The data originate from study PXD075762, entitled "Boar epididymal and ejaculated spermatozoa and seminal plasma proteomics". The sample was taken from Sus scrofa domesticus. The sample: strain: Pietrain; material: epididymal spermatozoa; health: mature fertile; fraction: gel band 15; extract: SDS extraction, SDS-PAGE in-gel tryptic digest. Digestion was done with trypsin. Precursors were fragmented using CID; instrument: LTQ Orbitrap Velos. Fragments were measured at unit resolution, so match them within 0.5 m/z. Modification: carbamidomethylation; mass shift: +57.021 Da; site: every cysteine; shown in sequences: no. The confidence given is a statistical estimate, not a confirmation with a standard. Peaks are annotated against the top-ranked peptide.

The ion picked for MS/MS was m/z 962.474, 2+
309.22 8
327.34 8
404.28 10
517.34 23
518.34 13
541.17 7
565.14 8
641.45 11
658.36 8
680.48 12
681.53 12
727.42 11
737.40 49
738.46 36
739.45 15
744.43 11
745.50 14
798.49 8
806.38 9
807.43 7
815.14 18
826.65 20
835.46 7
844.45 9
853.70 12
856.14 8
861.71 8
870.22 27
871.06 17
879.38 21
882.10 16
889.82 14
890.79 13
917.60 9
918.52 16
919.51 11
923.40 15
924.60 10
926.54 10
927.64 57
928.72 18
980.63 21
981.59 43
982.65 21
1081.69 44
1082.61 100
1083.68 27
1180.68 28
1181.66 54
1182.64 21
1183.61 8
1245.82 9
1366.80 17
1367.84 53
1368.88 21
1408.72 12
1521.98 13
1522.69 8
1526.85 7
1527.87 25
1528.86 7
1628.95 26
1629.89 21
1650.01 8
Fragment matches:
| m/z | ion |
|---|---|
| 404.28 | y3 |
| 517.34 | y4 |
| 541.17 | b5-NH3 |
| 680.48 | y5 |
| 727.42 | b6-NH3 |
| 737.40 | y6 |
| 744.43 | b6 |
| 923.40 | y7 |
| 926.54 | b8-H2O |
| 980.63 | y8 |
| 1081.69 | y9 |
| 1180.68 | y10 |
| 1366.80 | y11 |
| 1526.85 | y12 |
Rank 1: APQTCWVTGWGYLKEK - 0.99
Modified residues: only the fixed ones
Backbone bonds with an ion: 10 of 15
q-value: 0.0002
Precursor neutral mass: 1922.933 Da
Order not fixed by the main ion series: A1-T4, K14-K16